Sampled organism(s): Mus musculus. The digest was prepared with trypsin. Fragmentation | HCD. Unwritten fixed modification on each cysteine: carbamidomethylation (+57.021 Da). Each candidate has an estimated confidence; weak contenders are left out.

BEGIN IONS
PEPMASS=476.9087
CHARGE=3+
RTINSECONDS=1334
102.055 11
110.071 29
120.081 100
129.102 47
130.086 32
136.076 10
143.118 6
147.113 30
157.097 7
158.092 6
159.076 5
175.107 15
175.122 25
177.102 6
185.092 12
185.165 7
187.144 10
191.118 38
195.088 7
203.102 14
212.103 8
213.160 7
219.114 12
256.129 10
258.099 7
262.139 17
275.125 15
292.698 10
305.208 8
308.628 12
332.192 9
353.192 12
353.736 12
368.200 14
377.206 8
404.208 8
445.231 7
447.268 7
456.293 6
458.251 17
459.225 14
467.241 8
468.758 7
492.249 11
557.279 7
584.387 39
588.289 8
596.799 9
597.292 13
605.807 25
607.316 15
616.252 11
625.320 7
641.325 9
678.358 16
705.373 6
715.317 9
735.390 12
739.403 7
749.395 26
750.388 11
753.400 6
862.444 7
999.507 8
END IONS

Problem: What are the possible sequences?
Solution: FAPNHTKELEDK
Assignment confidence: secure, 99%

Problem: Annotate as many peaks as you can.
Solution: Imm-E (102.055), Imm-H (110.071), Imm-F (120.081), y1-H2O (129.102), y1-NH3 (130.086), y1 (147.113), a2 (191.118), b2 (219.114), y2 (262.139), y10^3 (404.208), y9^2 (557.279), y10-H2O^2 (596.799), y10-NH3^2 (597.292), y10^2 (605.807), y11^2 (641.325), y7 (862.444), y8 (999.507)